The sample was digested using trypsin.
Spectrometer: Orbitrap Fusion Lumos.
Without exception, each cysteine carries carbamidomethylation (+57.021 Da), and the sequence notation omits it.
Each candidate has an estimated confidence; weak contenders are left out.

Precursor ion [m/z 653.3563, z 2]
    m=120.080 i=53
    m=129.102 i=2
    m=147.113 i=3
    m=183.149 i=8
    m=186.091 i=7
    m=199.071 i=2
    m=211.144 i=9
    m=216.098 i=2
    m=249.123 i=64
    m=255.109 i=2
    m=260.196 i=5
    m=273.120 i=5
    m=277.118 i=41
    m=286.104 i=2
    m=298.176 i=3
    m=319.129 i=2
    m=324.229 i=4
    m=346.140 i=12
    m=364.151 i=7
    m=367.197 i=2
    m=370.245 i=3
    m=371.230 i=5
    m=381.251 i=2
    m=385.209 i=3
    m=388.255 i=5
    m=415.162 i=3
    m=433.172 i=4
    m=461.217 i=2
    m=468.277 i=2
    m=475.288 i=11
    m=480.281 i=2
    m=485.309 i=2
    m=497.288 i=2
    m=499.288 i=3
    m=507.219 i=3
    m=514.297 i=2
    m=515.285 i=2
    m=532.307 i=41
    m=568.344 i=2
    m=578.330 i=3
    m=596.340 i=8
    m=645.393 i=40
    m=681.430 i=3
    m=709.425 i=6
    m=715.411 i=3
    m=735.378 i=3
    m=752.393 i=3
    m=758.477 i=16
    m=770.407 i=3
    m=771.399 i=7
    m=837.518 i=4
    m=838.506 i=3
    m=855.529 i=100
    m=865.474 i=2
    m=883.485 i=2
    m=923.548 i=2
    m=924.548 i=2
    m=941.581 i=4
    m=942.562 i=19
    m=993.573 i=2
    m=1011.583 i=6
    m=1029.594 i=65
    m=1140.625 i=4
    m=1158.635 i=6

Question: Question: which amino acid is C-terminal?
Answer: Residue: lysine (K).

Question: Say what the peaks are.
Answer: 120.080 imm(F), 129.102 y1-H2O, 147.113 y1, 183.149 internal PL-CO, 211.144 internal PL, 216.098 internal SQ, 249.123 a2, 255.109 internal GSQ-H2O, 260.196 y2, 273.120 internal GSQ, 277.118 b2, 298.176 internal SPL, 324.229 internal PLL, 346.140 b3-H2O, 364.151 b3, 370.245 y3-H2O, 371.230 y3-NH3, 381.251 internal PLLG, 385.209 internal SSPL, 388.255 y3, 433.172 b4-H2O, 475.288 y4, 514.297 y5-H2O, 515.285 y5-NH3, 532.307 y5, 596.340 internal PLLGSQ, 645.393 y6, 758.477 y7, 837.518 y8-H2O, 838.506 y8-NH3, 855.529 y8, 924.548 y9-H2O, 942.562 y9, 1011.583 y10-H2O, 1029.594 y10, 1140.625 y11-H2O, 1158.635 y11

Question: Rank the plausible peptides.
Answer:
1) FESSPLLGSQLK [high]

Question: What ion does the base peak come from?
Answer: mz=855.529; ion=y8; description=the last 8 residues (PLLGSQLK), charge 1+

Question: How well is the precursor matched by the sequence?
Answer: Compared with the calculated m/z (653.3561), the error amounts to +0.3 ppm.